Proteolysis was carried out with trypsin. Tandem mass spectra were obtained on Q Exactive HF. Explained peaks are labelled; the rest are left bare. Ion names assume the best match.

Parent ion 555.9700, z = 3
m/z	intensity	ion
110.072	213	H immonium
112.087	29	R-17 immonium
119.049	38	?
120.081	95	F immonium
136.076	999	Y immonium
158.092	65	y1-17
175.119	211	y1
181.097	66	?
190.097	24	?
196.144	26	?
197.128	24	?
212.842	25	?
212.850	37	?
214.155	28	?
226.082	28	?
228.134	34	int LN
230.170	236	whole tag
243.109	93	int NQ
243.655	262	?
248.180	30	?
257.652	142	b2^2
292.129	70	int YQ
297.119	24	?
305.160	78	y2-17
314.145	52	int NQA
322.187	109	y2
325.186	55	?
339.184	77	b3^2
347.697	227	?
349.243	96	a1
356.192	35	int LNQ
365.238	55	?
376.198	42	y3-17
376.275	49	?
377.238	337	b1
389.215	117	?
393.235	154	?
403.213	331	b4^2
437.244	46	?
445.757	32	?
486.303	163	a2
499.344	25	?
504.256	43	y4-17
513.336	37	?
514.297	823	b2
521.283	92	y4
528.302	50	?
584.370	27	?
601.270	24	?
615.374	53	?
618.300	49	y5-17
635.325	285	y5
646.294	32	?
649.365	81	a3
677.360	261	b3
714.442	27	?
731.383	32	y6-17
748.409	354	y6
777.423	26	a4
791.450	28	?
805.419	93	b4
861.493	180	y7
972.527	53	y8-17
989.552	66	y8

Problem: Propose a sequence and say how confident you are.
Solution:
  [TMT6plex]-FHYQILNQAFR [99%]

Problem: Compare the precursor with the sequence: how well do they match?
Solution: The error is -6.5 ppm, given a calculated m/z of 555.9736.

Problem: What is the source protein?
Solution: Haloacid dehalogenase-like hydrolase domain-containing protein 2 (HDHD2, F6PRF1), residues 122 to 132; number of other genes with the same peptide: 1.